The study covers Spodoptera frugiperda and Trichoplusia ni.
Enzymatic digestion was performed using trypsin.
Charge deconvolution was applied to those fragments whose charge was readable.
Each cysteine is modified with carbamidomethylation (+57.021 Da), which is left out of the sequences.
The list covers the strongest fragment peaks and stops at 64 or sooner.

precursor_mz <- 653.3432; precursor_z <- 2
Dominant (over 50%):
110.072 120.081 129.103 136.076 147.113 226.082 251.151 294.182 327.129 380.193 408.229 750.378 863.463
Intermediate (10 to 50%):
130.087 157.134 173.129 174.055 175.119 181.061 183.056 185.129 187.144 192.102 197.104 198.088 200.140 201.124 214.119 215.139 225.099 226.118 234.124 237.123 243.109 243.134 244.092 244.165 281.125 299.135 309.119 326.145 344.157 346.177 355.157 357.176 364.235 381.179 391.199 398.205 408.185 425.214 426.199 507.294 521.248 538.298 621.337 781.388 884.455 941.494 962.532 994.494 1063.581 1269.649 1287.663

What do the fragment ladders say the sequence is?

The precursor at m/z 653.3432 with charge 2+ has a neutral mass of 1304.672 Da.

Reading from the C-terminal end, the y series starts at water plus a proton (19.018):
y1 147.113: +128.095 = K
y2 294.182: +147.069 = F
y3 408.229: +114.047 = N
y4 507.294: +99.065 = V
y5 621.337: +114.043 = N
y6 750.378: +129.041 = E
y7 863.463: +113.085 = L/I
y8 962.532: +99.069 = V
y9 1063.581: +101.049 = T
What remains between the final y ion and the whole peptide (MH+)? 242.10 = a mass that would fit N + Q

Here is the b series, read from the N-terminus and starting from a proton (1.007):
b2 243.109: +242.102 = a mass that would fit N + Q
b3 344.157: +101.048 = T

Partial sequence: <gap 242.102>TVLENVNFK. Each L may be isoleucine.

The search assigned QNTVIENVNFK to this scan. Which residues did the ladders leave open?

QN weighs 242.102, for the gap of 242.102.
Calculated mass 1304.672 Da; observed 1304.672 Da.

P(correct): 0.99
Fragment ions:
- 147.113: y1
- 294.182: y2
- 408.229: y3
- 507.294: y4
- 621.337: y5
- 750.378: y6
- 863.463: y7
- 962.532: y8
- 1063.581: y9
- 243.109: b2
- 344.157: b3
- 129.103: y1-H2O
- 130.087: y1-NH3
- 391.199: y3-NH3
- 225.099: b2-H2O
- 226.082: b2-NH3
- 326.145: b3-H2O
- 327.129: b3-NH3
- 425.214: b4-H2O
- 426.199: b4-NH3
- 538.298: b5-H2O
- 781.388: b7-H2O
- 994.494: b9-H2O
- 173.129: internal-TV-CO
- 201.124: internal-TV
- 214.119: internal-NV
- 215.139: internal-IE-CO
- 243.134: internal-IE
- 244.092: internal-EN
- 357.176: internal-IEN
- 120.081: immonium F